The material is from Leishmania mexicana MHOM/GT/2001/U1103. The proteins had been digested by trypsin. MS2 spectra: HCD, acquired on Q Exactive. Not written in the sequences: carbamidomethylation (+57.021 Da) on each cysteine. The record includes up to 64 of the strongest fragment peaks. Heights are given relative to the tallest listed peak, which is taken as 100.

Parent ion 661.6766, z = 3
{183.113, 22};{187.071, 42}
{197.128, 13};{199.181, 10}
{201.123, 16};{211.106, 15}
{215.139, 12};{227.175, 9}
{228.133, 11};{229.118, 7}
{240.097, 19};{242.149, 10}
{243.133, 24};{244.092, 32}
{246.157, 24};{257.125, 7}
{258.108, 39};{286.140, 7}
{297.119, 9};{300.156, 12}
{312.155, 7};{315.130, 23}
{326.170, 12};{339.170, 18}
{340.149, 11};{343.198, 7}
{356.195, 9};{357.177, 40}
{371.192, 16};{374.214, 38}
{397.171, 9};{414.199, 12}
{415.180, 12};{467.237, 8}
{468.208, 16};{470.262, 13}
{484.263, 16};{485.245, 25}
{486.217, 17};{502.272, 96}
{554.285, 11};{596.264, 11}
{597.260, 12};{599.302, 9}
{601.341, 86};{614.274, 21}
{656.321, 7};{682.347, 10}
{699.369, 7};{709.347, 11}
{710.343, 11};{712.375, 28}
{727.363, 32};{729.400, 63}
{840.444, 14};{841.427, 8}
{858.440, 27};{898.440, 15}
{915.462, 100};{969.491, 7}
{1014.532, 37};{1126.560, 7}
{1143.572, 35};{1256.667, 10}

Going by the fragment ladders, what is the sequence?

The precursor ion (m/z 661.6766, charge 3+) has a neutral mass of 1982.008 Da.

y series, reading in from the C-terminus, initial value water plus a proton (19.018):
y2 246.157: +227.139 = perhaps A + R, or L/I + N, or Q + V (order unknown)
y3 374.214: +128.057 = Q
y4 502.272: +128.058 = Q
y5 601.341: +99.069 = V
y6 729.400: +128.059 = Q
y7 858.440: +129.040 = E
y8 915.462: +57.022 = G
y9 1014.532: +99.070 = V
y10 1143.572: +129.040 = E
y11 1256.667: +113.095 = L/I
Last y ion to MH+: 726.35 = a stretch that the mass alone does not identify

Series: b; read from: N-terminus; start: a proton (1.007):
b? 258.108: +257.101 = perhaps A + W, or C(+57.02) + P, or E + Q (order unknown)
b? 371.192: +113.084 = L/I
b? 486.217: +115.025 = D
b? 614.274: +128.057 = Q
b? 727.363: +113.089 = L/I
b? 840.444: +113.081 = L/I
b? 969.491: +129.047 = E

Together the steps give {257.101}LDQLLEVGEQVQQ{227.139}, with each open stretch written as its mass. Read L as L or I.

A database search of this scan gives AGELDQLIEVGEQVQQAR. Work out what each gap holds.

- AGE: calculated 257.101, observed 257.101
- AR: calculated 227.138, observed 227.139
Peptide mass: 1982.007 Da (calculated).

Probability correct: 0.99
Fragment matches:
y8	915.46
y4	502.27
y5	601.34
y6	729.40
int GE	187.07
int LDQ	357.18
b3	258.11
y3	374.21
y9	1014.53
y10	1143.57
int DQ	244.09
b7	727.36
y6-NH3	712.38
y7	858.44
y4-NH3	485.25
y2	246.16
int EL	243.13
int GEQ	315.13
b6	614.27
b3-H2O	240.10
b5	486.22
int LD-CO	201.12
y4-H2O	484.26
b4	371.19
b5-H2O	468.21
y8-NH3	898.44
b8	840.44
int LDQL	470.26
int EL-CO	215.14
int GELD	415.18
int VGEQ	414.20
int GEL	300.16
b6-H2O	596.26
int QV	228.13
b7-H2O	709.35
int LI-CO	199.18
y11	1256.67
int QL	242.15
int GEQ-H2O	297.12
int QVQ	356.20
int LI	227.18
a7	699.37
a4	343.20
int LD	229.12
b9	969.49
int QQ	257.13
int EVG	286.14